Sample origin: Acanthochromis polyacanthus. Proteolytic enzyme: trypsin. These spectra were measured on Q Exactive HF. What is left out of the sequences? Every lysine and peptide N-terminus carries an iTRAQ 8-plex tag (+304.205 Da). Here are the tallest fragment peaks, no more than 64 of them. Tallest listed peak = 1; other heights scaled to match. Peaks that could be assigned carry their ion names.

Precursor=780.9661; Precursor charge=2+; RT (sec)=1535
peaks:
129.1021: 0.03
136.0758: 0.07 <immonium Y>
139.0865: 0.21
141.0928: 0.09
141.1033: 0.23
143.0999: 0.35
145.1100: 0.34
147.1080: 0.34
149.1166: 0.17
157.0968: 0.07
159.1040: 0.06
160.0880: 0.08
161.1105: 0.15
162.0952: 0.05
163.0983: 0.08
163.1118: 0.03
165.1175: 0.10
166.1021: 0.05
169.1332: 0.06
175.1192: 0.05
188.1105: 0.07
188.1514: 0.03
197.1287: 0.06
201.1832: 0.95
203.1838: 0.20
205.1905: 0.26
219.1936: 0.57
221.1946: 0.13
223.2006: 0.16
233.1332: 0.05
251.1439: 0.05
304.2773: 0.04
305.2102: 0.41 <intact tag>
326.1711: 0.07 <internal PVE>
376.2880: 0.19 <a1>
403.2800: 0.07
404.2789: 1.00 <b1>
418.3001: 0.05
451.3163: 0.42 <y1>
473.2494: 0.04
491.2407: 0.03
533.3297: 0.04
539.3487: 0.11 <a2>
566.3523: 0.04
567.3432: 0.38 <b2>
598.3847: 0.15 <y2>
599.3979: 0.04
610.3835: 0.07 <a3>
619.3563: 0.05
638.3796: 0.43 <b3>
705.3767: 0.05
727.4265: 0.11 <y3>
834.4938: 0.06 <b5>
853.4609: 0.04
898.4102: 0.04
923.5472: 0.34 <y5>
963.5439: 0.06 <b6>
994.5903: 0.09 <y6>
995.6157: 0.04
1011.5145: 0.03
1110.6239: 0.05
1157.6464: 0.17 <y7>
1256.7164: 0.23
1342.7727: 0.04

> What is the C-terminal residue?
K, lysine.

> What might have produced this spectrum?
VYAPVEFK 99%

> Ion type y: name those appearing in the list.
y1, y2, y3, y5, y6 and y7.

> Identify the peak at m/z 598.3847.
The ion y2 accounts for m/z 598.3847: the last 2 residues (FK), charge 1+.

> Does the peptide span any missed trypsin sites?
None were missed.

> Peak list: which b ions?
b1, b2, b3, b5 and b6.